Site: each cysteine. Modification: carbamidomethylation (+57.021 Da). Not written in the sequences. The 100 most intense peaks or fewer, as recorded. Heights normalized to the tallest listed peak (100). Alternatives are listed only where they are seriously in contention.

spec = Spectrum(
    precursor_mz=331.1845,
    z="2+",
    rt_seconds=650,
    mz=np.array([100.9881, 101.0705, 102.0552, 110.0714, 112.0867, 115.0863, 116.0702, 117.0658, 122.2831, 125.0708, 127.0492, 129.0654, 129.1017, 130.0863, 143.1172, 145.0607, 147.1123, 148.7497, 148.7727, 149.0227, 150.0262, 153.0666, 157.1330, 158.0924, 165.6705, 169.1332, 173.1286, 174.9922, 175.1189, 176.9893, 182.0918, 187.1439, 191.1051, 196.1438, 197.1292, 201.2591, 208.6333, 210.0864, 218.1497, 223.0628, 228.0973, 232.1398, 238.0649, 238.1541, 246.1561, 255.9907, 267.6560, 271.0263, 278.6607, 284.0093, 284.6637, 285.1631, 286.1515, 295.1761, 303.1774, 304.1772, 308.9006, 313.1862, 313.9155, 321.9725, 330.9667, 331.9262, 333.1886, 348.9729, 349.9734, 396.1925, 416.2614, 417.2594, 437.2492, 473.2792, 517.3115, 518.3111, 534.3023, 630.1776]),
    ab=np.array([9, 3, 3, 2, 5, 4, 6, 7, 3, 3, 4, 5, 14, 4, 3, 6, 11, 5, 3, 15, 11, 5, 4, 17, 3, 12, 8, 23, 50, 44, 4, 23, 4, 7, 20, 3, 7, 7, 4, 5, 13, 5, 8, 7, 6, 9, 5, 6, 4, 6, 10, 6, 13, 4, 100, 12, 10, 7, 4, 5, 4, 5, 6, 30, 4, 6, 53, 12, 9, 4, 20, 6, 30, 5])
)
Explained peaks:
175.1189	y1 +R
246.1561	y2 +A
303.1774	y3 +G
416.2614	y4 +L
208.6333	y4++
517.3115	y5 +T
145.0607	b2 +GS
158.0924	y1-NH3
286.1515	y3-NH3
127.0492	b2-H2O
228.0973	b3-H2O
117.0658	a2
112.0867	R-NH3 immonium
518.3111	y5 13C
Proposed sequence: GSTLGAR (prob. 0.95)
PTMs: none; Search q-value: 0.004; Source protein: Porin, putative (VC_0972, Q9KTD0); Residues: 94-100; Taxon: Vibrio cholerae; Measured neutral mass: 660.354 Da; Residues whose order the peaks leave open: G1-S2

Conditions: The sample is from Vibrio cholerae O1 biovar El Tor str. N16961. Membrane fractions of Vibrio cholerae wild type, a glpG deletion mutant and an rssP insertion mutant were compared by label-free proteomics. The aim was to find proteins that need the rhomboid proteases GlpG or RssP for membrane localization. The sample: strain: N16961; material: membrane fraction; fraction: gel band 10. The digestion used trypsin. Run on Orbitrap Fusion Lumos.